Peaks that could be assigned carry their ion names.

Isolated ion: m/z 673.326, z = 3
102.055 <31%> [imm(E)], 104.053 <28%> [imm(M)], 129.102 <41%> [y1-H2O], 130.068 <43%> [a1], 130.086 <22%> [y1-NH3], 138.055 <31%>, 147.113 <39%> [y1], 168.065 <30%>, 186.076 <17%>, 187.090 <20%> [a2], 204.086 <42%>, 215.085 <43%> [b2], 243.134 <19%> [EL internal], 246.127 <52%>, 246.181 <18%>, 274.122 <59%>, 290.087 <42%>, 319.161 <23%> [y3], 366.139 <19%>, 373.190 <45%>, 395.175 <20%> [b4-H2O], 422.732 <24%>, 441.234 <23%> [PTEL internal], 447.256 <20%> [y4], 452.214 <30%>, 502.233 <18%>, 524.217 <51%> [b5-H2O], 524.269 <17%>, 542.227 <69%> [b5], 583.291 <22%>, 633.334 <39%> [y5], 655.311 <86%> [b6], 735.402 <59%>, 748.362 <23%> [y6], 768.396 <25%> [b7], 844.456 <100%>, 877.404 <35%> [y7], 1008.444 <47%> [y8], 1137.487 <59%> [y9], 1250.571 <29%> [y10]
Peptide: [+26.0157]-MGPTELLIEMEDWKGDK
Conf.: 0.90
Calculated monoisotopic mass: 2016.9537 Da
Share of listed intensity explained: 57%
Bonds covered: 12 of 16
Observed mass: 2016.956 Da
Stretches of unproven order: M1-G2, P3-E5, G15-D16

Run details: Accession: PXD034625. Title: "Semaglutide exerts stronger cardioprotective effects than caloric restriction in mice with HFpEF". Sample species: Mus musculus. Experimental condition: material: blood plasma. Peptides were produced with trypsin as the protease. Peptides were fragmented with HCD.